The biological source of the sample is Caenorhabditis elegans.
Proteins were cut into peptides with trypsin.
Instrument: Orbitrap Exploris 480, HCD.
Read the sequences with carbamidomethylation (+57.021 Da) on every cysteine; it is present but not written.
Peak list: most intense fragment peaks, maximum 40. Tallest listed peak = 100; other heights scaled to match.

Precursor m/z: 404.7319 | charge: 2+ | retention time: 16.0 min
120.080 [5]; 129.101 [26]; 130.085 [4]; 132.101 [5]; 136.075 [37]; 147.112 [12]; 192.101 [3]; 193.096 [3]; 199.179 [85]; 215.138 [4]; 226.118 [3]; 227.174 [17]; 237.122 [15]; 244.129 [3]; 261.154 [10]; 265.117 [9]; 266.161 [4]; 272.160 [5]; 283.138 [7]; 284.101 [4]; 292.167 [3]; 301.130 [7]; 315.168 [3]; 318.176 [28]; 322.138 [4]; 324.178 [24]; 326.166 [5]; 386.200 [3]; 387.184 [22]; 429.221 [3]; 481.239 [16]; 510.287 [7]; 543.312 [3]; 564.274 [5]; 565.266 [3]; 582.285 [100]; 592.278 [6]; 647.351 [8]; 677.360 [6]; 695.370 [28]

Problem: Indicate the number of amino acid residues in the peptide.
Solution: Length: 7 residues.

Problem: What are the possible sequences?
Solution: IITYGNK - 0.99

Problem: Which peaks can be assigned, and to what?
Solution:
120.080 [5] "?"; 129.101 [26] "y1-18"; 130.085 [4] "y1-17"; 132.101 [5] "?"; 136.075 [37] "immonium Y"; 147.112 [12] "y1"; 192.101 [3] "?"; 193.096 [3] "?"; 199.179 [85] "a2"; 215.138 [4] "IT internal"; 226.118 [3] "?"; 227.174 [17] "b2"; 237.122 [15] "TY-28 internal"; 244.129 [3] "y2-17"; 261.154 [10] "y2"; 265.117 [9] "TY internal"; 266.161 [4] "?"; 272.160 [5] "?"; 283.138 [7] "?"; 284.101 [4] "?"; 292.167 [3] "?"; 301.130 [7] "?"; 315.168 [3] "?"; 318.176 [28] "y3"; 322.138 [4] "TYG internal"; 324.178 [24] "?"; 326.166 [5] "?"; 386.200 [3] "?"; 387.184 [22] "?"; 429.221 [3] "?"; 481.239 [16] "y4"; 510.287 [7] "?"; 543.312 [3] "?"; 564.274 [5] "y5-18"; 565.266 [3] "?"; 582.285 [100] "y5"; 592.278 [6] "?"; 647.351 [8] "?"; 677.360 [6] "y6-18"; 695.370 [28] "y6"

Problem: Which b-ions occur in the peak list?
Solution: b2.

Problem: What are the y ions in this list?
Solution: y1, y2, y3, y4, y5 and y6.